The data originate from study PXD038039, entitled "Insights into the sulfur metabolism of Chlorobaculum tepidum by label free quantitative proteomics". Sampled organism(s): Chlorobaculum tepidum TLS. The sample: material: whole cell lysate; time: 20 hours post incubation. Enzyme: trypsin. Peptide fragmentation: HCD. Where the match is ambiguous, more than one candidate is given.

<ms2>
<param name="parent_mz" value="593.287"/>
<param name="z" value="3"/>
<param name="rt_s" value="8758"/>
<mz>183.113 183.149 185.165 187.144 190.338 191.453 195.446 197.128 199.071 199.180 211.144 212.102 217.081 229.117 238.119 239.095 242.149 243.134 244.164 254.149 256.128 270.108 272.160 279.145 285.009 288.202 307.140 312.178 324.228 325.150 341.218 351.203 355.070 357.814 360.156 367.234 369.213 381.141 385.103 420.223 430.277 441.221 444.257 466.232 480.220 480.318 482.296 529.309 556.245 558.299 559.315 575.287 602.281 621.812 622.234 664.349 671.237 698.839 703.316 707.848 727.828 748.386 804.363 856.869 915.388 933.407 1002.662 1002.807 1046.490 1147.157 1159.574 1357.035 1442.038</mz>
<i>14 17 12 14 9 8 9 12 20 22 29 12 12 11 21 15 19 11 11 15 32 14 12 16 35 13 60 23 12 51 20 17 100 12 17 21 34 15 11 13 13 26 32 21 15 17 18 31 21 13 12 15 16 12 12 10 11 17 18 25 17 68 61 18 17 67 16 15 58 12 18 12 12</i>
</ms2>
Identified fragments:
| m/z | ion |
|---|---|
| 199.071 | b2-H2O |
| 217.081 | b2 |
| 238.119 | int(PGT-H2O) |
| 254.149 | int(GTL-H2O) |
| 256.128 | int(PGT) |
| 272.160 | int(GTL) |
| 312.178 | y2 |
| 369.213 | int(PGTL) |
| 441.221 | y3 |
| 482.296 | int(PGTLI) |
| 556.245 | y4 |
| 621.812 | y10-H2O++ |
| 698.839 | y12-H2O++ |
| 703.316 | y5 |
| 707.848 | y12++ |
| 804.363 | y6 |
| 915.388 | y7-H2O |
| 933.407 | y7 |
| 1046.490 | y8 |
| 1159.574 | y9 |
Top hit: ESFPGTLIETFDEHR, probability 0.99
Modified residues: none
Explained intensity: 34%
Bond coverage: 10 of 14
Species: Chlorobaculum tepidum
Precursor neutral mass: 1776.839 Da
Residues the ladder does not order: E1-S2, P4-T6, H14-R15